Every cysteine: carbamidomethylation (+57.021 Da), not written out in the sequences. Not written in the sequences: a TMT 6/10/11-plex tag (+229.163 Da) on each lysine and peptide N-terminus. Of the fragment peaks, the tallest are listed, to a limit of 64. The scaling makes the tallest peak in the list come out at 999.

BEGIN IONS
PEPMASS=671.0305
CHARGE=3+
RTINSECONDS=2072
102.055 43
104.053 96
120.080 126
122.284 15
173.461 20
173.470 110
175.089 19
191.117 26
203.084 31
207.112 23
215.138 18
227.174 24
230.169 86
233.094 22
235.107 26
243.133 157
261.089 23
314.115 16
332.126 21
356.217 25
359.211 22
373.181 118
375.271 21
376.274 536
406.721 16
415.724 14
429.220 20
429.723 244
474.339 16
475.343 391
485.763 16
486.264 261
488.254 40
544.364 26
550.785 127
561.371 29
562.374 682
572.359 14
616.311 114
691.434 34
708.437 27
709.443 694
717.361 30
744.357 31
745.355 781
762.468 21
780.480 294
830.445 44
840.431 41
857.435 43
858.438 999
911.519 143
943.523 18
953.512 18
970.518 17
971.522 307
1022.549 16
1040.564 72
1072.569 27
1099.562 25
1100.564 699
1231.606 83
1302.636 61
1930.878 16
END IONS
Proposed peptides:
  EEQELLEMAFSVK	firm, 99%
Modified residues: only the fixed ones
Calculated mass: 2010.0749 Da
Matched intensity: 85%
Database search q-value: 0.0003
Protein: 2-oxoglutarate dehydrogenase, mitochondrial (CTHT_0001270, G0RZ09)
Organism: Chaetomium thermophilum
Precursor neutral mass: 2010.070 Da
Matched peaks: Imm-E = 102.06, Imm-M = 104.05, Imm-F = 120.08, internal MA-CO = 175.09, internal MA = 203.08, internal FS-CO = 207.11, internal EL-CO = 215.14, internal LL = 227.17, intact tag = 230.17, internal EM-CO = 233.09, internal FS = 235.11, internal EL = 243.13, internal EM = 261.09, internal EMA-H2O = 314.12, internal EMA = 332.13, internal ELL = 356.22, b1 = 359.21, y1 = 376.27, y2 = 475.34, b2 = 488.25, y3-H2O = 544.36, y3 = 562.37, b3 = 616.31, y4-H2O = 691.43, y4 = 709.44, a4 = 717.36, b4 = 745.36, y5-H2O = 762.47, y5 = 780.48, a5 = 830.45, b5-H2O = 840.43, b5 = 858.44, y6 = 911.52, a6 = 943.52, b6-H2O = 953.51, b6 = 971.52, y7-H2O = 1022.55, y7 = 1040.56, a7 = 1072.57, b7 = 1100.56, b8 = 1231.61, b9 = 1302.64

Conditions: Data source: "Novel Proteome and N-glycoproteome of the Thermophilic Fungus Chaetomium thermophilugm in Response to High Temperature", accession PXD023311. Sample: Thermochaetoides thermophila. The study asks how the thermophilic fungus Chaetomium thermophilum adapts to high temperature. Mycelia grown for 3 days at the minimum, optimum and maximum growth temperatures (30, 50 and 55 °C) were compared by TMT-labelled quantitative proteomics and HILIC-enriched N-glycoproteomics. Recorded for this sample: strain: CGMCC 3.17990; material: mycelium; medium: CCM medium; time: 3 days growth; temperature: 30, 50 and 55 °C mixed in one TMT set; fraction: 11. For digestion, trypsin was used. Which instrument and fragmentation? Q Exactive Plus and HCD.